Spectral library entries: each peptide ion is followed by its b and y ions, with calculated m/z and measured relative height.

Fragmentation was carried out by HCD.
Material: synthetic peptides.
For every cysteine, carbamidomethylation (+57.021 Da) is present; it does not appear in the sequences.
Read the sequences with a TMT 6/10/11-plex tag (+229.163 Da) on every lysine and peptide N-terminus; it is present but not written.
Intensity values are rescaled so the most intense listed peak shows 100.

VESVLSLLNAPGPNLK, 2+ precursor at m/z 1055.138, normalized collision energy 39
329.239; 17.0 b1
376.276; 35.0 y1
458.281; 27.0 b2
489.360; 10.0 y2
545.313; 35.0 b3
644.382; 40.0 b4
700.456; 22.0 y4
757.477; 53.0 y5
826.501; 20.0 y14^2
844.498; 40.0 b6
854.530; 100.0 y6
925.567; 18.0 y7
957.582; 13.0 b7
1039.610; 13.0 y8
1070.666; 16.0 b8
1152.694; 8.0 y9
1184.709; 17.0 b9
1255.746; 16.0 b10
1265.778; 4.0 y10

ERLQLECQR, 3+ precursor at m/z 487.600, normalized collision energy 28
175.119; 53.0 y1
232.108; 4.0 y3^2
258.161; 32.0 b2^2
296.629; 5.0 y4^2
303.178; 11.0 y2
353.171; 11.0 y5^2
359.213; 6.0 b1
378.732; 19.0 b4^2
463.208; 45.0 y3
499.795; 100.0 b6^2
551.793; 10.0 y8^2
579.811; 37.0 b7^2
592.251; 44.0 y4
643.840; 51.0 b8^2
705.335; 38.0 y5
833.393; 6.0 y6

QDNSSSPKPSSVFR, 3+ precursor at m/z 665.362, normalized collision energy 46
120.081; 45.0 immonium F
175.119; 100.0 y1
322.187; 18.0 y2
358.229; 46.0 b1
421.256; 8.0 y3
473.256; 88.0 b2
508.288; 11.0 y4
525.319; 2.0 y7^2
573.845; 11.0 y8^2
587.299; 40.0 b3
595.320; 9.0 y5
617.361; 5.0 y9^2
651.856; 19.0 b8^2
660.877; 2.0 y10^2
674.331; 34.0 b4
692.373; 64.0 y6
704.393; 2.0 y11^2
743.899; 4.0 b10^2
761.363; 26.0 b5
787.415; 2.0 b11^2
848.395; 26.0 b6
945.448; 8.0 b7
1049.630; 3.0 y7
1146.683; 12.0 y8
1233.715; 4.0 y9
1302.705; 1.0 b8
1320.747; 3.0 y10
1407.779; 2.0 y11

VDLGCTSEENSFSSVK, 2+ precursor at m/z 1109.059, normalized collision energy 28
329.239; 50.0 b1
376.276; 100.0 y1
444.266; 100.0 b2
557.350; 25.0 b3
649.408; 25.0 y4
1091.524; 25.0 b8

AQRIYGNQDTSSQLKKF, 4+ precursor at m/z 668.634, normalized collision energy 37
293.187; 18.5 b3^2
301.207; 11.1 b1
349.729; 3.7 b4^2
429.266; 7.4 b2
431.261; 5.6 b5^2
440.805; 9.3 y3^2
459.772; 3.7 b6^2
497.347; 13.0 y4^2
516.793; 11.1 b7^2
523.344; 27.8 y2
561.376; 11.1 y5^2
580.822; 7.4 b8^2
604.892; 18.5 y6^2
638.336; 100.0 b9^2
648.408; 22.2 y7^2
688.860; 11.1 b10^2
698.932; 57.4 y8^2
717.064; 14.8 b15^3
732.376; 7.4 b11^2
748.423; 3.7 y15^3
756.445; 22.2 y9^2
791.109; 5.6 y16^3
820.475; 9.3 y10^2
877.496; 5.6 y11^2
880.602; 7.4 y3
896.463; 3.7 b14^2
906.007; 7.4 y12^2
987.538; 9.3 y13^2
1032.579; 3.7 b7
1275.664; 7.4 b9

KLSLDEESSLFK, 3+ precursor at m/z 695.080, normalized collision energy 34
294.218; 7.0 b1^2
350.760; 8.0 b2^2
376.276; 33.0 y1
394.276; 18.0 b3^2
450.818; 12.0 b4^2
508.331; 100.0 b5^2
523.344; 62.0 y2
572.853; 33.0 b6^2
587.428; 4.0 b1
636.428; 20.0 y3
637.374; 52.0 b7^2
680.890; 37.0 b8^2
700.512; 2.0 b2
723.460; 23.0 y4
724.406; 33.0 b9^2
780.948; 17.0 b10^2
787.544; 2.0 b3
810.492; 24.0 y5
854.482; 5.0 b11^2
939.535; 8.0 y6
1015.655; 3.0 b5
1068.578; 12.0 y7
1144.698; 2.0 b6
1183.604; 4.0 y8
1273.740; 2.0 b7
1296.688; 1.0 y9
1360.772; 1.0 b8
1383.720; 2.0 y10

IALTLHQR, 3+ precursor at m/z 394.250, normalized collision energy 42
175.119; 37.0 y1
220.622; 23.0 y3^2
277.164; 1.0 y4^2
303.178; 33.0 y2
343.254; 68.0 b1
414.291; 100.0 b2
440.236; 30.0 y3
527.375; 25.0 b3
553.320; 8.0 y4
628.423; 5.0 b4
654.368; 4.0 y5

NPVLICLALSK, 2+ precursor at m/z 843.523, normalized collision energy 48
344.213; 100.0 b1
376.276; 20.0 y1
441.266; 41.0 b2
463.308; 24.0 y2
540.334; 45.0 b3
576.392; 12.0 y3
647.429; 9.0 y4
653.418; 28.0 b4
760.513; 4.0 y5
766.502; 8.0 b5
920.544; 6.0 y6
926.533; 5.0 b6
1033.628; 2.0 y7